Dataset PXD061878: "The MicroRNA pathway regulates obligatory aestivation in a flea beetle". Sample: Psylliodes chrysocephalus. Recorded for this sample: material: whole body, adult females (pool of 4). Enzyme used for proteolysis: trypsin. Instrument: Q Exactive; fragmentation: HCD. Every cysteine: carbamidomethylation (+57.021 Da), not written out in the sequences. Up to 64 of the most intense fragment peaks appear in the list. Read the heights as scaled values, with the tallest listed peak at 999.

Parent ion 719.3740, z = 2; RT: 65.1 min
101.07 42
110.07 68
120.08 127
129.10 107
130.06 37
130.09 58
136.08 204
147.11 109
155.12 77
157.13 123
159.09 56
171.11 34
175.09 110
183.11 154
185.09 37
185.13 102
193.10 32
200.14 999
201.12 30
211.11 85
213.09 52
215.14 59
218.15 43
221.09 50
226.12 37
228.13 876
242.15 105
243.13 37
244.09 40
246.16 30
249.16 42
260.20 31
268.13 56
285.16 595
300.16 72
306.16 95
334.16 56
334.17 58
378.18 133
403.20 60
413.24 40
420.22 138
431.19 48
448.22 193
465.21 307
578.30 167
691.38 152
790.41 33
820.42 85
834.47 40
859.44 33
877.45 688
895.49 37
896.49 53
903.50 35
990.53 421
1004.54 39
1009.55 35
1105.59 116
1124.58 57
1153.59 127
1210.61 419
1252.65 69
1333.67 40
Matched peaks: 147.11 (y1), 218.15 (y2), 378.18 (y3), 465.21 (y4), 578.30 (y5), 691.38 (y6), 820.42 (y7), 877.45 (y8), 990.53 (y9), 1153.59 (y10), 1210.61 (y11), 228.13 (b2), 285.16 (b3), 448.22 (b4), 129.10 (y1-H2O), 130.09 (y1-NH3), 201.12 (y2-NH3), 859.44 (y8-H2O), 211.11 (b2-NH3), 268.13 (b3-NH3), 431.19 (b4-NH3), 200.14 (a2), 420.22 (a4), 171.11 (int(LG)), 193.10 (int(GY-CO)), 215.14 (int(EL-CO)), 221.09 (int(GY)), 243.13 (int(EL)), 300.16 (int(IGE)), 334.17 (int(LGY)), 413.24 (int(IGEL)), 136.08 (immonium Y)
Matches:
1. NLGYIGELLSCAK, probability 99%
Modifications: only the fixed ones; Precursor mass error: +0.1 ppm; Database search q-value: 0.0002; Source protein: Aldehyde dehydrogenase (PSYICH_LOCUS2179, A0A9P0CL74); Location: 434-446; Taxon: Psylliodes chrysocephalus